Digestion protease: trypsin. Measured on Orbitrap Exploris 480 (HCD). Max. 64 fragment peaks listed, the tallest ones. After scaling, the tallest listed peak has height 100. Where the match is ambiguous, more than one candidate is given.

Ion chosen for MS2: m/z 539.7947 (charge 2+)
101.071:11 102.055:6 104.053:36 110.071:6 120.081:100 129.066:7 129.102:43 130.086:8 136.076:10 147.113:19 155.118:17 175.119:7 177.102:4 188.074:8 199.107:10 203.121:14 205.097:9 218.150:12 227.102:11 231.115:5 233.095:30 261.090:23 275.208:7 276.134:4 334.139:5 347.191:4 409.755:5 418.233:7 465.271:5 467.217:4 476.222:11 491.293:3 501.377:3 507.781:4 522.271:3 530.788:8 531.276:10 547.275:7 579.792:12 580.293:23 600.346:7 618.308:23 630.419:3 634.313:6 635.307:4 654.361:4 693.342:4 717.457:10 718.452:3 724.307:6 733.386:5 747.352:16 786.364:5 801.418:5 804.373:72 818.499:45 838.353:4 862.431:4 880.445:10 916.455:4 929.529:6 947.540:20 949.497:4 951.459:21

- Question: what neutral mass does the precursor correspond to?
  Take the m/z, subtract 1.00728, multiply what remains by 2, and you get 1077.575 Da.

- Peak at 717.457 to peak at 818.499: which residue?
  The match is threonine (T): gap 101.042, residue mass 101.048.

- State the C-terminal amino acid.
  Lysine (K).

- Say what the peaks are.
    147.113 y(1) +K
  275.208 y(2) +K
  501.377 y(4) +LL
  630.419 y(5) +E
  717.457 y(6) +S
  818.499 y(7) +T
  409.755 y(7)++
  947.540 y(8) +E
  261.090 b(2) +ME
  804.373 b(7)
  129.102 y(1)-H2O
  130.086 y(1)-NH3
  929.529 y(8)-H2O
  465.271 y(8)-H2O++
  786.364 b(7)-H2O
  233.095 a(2)
  334.139 a(3)
  530.788 parent-H2O++
  531.276 parent-NH3++
  102.055 immonium E
  104.053 immonium M

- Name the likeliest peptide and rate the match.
  1. METSELLKK 90%
2. METSEILKK 10%
The sequence fits with Ile and with Leu.
Further peaks fit a co-eluting peptide: GAFGEAEAEAK, charge 2, m/z 540.25; its peaks: b(2) 129.066, y(2) 218.150, b(3) 276.134, y(3) 347.191, y(4) 418.233, y(5) 547.275, y(6) 618.308, y(7) 747.352